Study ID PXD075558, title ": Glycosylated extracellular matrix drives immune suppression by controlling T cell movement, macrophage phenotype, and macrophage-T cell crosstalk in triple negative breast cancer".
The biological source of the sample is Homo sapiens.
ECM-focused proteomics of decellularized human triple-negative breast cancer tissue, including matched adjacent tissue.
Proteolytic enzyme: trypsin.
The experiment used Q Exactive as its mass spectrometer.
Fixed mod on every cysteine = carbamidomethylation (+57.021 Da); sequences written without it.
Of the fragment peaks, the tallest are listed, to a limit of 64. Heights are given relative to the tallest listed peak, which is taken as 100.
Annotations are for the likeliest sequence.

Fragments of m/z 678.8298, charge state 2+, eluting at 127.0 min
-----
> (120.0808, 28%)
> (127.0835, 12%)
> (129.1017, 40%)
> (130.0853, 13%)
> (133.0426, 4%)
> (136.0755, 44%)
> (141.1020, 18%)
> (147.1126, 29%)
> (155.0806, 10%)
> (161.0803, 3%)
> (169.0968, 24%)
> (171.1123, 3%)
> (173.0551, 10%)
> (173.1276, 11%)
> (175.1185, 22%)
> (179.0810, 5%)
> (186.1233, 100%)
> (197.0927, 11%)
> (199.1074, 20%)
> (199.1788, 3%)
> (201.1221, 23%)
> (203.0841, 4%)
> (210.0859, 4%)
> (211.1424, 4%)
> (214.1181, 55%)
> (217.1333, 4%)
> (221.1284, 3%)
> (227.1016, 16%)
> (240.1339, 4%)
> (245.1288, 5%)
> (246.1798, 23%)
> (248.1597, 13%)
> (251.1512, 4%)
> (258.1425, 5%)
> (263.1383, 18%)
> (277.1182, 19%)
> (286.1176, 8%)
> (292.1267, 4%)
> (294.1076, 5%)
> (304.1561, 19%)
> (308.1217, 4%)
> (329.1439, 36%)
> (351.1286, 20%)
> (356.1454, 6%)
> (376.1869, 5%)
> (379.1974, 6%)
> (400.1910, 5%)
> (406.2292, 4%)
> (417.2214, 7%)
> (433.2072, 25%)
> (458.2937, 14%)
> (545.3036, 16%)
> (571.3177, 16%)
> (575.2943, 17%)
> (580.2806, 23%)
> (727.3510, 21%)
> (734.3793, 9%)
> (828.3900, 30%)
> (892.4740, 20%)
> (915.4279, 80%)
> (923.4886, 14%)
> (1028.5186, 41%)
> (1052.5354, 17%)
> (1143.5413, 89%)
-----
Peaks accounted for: {"y(1) +R": 175.1185, "y(3) +QN": 417.2214, "y(4) +Y": 580.2806, "y(5) +F": 727.3510, "y(6) +T": 828.3900, "y(7) +S": 915.4279, "y(8) +L": 1028.5186, "y(9) +D": 1143.5413, "b(2) +NV": 214.1181, "b(3) +D": 329.1439, "y(3)-NH3": 400.1910, "b(2)-NH3": 197.0927, "a(2)": 186.1233, "int(LS-CO)": 173.1276, "int(LS)": 201.1221, "int(YQ)": 292.1267, "imm F": 120.0808, "imm Y": 136.0755}
Call: NVDLSTFYQNR [0.99]
Molecular formula: C59H89N17O20 | Precursor mass error: -1.4 ppm | Matched intensity: 54% | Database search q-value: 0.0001 | Measured neutral mass: 1355.645 Da